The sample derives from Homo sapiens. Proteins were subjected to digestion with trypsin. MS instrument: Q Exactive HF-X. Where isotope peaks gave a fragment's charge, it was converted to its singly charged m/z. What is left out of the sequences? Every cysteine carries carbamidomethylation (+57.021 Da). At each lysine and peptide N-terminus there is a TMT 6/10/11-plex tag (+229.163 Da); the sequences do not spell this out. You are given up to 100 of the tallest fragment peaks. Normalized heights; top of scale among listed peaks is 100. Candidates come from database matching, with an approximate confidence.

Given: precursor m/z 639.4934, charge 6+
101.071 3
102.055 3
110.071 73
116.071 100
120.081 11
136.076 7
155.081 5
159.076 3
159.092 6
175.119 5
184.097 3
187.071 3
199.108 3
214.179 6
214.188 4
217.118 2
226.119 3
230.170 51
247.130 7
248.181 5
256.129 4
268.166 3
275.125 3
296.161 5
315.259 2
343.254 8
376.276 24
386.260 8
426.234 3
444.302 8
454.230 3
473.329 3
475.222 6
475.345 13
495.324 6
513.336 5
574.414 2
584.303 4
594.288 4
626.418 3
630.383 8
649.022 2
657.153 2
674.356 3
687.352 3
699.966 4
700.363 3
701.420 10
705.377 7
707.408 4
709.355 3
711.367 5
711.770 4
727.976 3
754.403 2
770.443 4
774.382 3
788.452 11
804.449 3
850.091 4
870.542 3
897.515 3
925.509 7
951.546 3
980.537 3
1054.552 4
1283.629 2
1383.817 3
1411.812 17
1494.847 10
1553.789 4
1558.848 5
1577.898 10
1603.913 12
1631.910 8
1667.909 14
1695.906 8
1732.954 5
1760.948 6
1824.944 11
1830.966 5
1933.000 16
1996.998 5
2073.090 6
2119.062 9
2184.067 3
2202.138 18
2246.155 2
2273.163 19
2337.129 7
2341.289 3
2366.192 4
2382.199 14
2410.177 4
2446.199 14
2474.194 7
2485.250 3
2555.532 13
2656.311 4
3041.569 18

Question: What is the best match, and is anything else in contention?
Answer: LTWASHEKM[Oxidation]HEGDEGPGHHHKPGLGEGTP
Reliability: 0.99

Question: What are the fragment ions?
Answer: 116.071 is y1 +P | 217.118 is y2 +T | 343.254 is b1 +L | 444.302 is b2 +T | 630.383 is b3 +W | 701.420 is b4 +A | 788.452 is b5 +S | 925.509 is b6 +H | 1054.552 is b7 +E | 1411.812 is b8 +K | 1558.848 is b9 +M[Oxidation] | 1695.906 is b10 +H | 1824.944 is b11 +E | 1996.998 is b13 +GD | 709.355 is b14+++ +E | 2337.129 is b17 +GPG | 2474.194 is b18 +H | 199.108 is y2-H2O | 256.129 is y3-H2O | 770.443 is b5-H2O | 1494.847 is b9-CH4SO | 1631.910 is b10-CH4SO | 1760.948 is b11-CH4SO | 1933.000 is b13-CH4SO | 2119.062 is b15-CH4SO | 3041.569 is b21-CH4SO | 315.259 is a1 | 897.515 is a6 | 1383.817 is a8 | 1667.909 is a10 | 2446.199 is a18 | 268.166 is internal PGL | 454.230 is internal PGLGE | 102.055 is E immonium | 110.071 is H immonium | 159.092 is W immonium | 230.170 is intact tag

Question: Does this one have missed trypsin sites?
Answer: Uncut after K8; total 1.

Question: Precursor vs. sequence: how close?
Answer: The error is +0.3 ppm, given a calculated m/z of 639.4932.

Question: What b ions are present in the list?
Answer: b1, b2, b3, b4, b5, b6, b7, b8, b9, b10, b11, b13, b14, b17 and b18.